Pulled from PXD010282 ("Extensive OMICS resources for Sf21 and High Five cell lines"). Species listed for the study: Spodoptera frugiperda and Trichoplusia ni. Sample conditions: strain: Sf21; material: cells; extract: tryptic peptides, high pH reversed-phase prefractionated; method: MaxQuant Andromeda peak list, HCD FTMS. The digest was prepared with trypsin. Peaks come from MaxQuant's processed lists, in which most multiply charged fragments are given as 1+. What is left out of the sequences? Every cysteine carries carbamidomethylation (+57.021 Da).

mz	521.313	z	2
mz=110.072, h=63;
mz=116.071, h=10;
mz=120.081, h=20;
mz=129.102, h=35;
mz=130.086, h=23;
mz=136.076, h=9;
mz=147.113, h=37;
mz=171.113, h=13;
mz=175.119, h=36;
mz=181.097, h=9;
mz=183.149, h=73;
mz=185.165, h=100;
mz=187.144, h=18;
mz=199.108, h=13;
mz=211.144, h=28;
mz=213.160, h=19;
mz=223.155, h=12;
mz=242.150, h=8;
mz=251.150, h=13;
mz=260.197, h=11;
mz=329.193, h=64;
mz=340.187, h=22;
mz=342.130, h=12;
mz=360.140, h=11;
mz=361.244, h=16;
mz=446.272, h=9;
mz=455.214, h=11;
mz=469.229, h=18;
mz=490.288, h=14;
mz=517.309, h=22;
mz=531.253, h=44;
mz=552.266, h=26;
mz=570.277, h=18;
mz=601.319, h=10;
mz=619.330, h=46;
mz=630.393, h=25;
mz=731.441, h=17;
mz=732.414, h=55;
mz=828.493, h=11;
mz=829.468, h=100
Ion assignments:
| m/z | ion |
|---|---|
| 147.113 | y1 |
| 260.197 | y2 |
| 361.244 | y3 |
| 490.288 | y4 |
| 619.330 | y5 |
| 732.414 | y6 |
| 829.468 | y7 |
| 213.160 | b2 |
| 129.102 | y1-H2O |
| 130.086 | y1-NH3 |
| 601.319 | y5-H2O |
| 185.165 | a2 |
| 340.187 | internal PLE |
| 342.130 | internal EET-H2O |
| 360.140 | internal EET |
| 469.229 | internal PLEE |
| 570.277 | internal PLEET |
Proposed peptides: {"LVPLEETIK": "99%"}
Modified residues: none
Precursor neutral mass: 1040.611 Da